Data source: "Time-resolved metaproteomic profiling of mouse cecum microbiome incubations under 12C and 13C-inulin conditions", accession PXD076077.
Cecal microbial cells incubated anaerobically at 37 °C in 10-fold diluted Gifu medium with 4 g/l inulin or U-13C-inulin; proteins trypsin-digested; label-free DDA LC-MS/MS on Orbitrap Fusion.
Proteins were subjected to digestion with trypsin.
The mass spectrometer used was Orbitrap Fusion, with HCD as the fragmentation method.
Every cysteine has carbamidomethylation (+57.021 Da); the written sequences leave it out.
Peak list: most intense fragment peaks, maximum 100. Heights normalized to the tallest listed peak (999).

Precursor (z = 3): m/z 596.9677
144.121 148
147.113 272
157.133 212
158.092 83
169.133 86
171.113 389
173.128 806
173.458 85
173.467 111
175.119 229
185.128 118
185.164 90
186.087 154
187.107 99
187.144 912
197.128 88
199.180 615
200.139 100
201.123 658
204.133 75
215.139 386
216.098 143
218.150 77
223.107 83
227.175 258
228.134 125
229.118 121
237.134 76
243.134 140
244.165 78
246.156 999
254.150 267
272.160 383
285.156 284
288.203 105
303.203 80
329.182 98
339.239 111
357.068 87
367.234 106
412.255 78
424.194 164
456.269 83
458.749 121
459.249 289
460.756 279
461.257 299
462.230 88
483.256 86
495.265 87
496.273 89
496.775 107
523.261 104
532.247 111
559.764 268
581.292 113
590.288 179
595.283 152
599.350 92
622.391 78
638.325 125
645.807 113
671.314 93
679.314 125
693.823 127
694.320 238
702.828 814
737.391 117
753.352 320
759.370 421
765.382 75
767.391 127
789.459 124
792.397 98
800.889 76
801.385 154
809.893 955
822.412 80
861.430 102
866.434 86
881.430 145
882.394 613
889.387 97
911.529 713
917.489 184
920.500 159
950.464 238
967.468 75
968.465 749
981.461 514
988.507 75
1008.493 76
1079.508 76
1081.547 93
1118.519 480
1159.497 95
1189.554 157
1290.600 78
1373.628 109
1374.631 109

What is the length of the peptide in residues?
Length: 16 residues.

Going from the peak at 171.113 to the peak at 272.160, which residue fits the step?
A gap of 101.047 fits threonine (T), residue mass 101.048.

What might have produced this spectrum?
GITINTAHVEYQTDAR
How sure: 0.99

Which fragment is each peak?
[(158.092, "y1-NH3+"), (171.113, "b2+"), (175.119, "y1+"), (223.107, "y4-NH3++"), (244.165, "a3+"), (246.156, "y2+"), (254.150, "b3-H2O+"), (272.160, "b3+"), (329.182, "internal TIN"), (367.234, "b4-H2O+"), (424.194, "internal NTAH"), (462.230, "y4+"), (559.764, "y9++"), (590.288, "y5+"), (595.283, "y10++"), (645.807, "y11++"), (693.823, "y12-H2O++"), (694.320, "y12-NH3++"), (702.828, "y12++"), (753.352, "y6+"), (759.370, "y13++"), (800.889, "y14-H2O++"), (801.385, "y14-NH3++"), (809.893, "y14++"), (866.434, "y15++"), (882.394, "y7+"), (981.461, "y8+"), (1118.519, "y9+"), (1189.554, "y10+"), (1290.600, "y11+")]